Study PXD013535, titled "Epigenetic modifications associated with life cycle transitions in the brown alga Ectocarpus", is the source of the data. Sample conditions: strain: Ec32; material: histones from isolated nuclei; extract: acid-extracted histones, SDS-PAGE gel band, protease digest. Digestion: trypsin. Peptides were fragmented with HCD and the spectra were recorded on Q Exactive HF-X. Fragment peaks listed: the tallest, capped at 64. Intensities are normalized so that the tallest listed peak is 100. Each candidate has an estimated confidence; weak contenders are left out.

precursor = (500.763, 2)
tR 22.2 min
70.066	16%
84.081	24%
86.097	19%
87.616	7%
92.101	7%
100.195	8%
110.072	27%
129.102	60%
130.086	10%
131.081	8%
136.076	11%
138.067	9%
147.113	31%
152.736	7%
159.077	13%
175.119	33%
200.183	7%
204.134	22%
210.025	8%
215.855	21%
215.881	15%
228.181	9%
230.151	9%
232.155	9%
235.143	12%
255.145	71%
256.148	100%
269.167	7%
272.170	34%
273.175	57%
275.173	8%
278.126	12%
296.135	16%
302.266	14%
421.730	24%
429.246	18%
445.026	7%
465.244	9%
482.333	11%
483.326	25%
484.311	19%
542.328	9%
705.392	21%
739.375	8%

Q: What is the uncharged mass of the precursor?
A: Computed: 999.511 Da. Method: (m/z − 1.00728) × 2.

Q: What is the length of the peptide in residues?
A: 10 amino acid residues.

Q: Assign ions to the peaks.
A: 70.07 imm(P); 84.08 imm(K-NH3); 86.10 imm(L/I); 110.07 imm(H); 129.10 y1-H2O; 130.09 y1-NH3; 131.08 a2; 136.08 imm(Y); 147.11 y1; 159.08 b2; 204.13 y2; 275.17 y3; 278.13 b3-H2O; 296.14 b3; 421.73 y8^2+; 429.25 y5; 465.24 y9^2+; 542.33 y6; 705.39 y7

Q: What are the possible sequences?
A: ASHYLGPAGK
Conf.: near certain, 99%

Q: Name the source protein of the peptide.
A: Gamma hydroxybutyrate dehydrogenase (gamma, D7FQJ3), residues 209 to 218.

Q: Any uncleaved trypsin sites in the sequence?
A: Zero.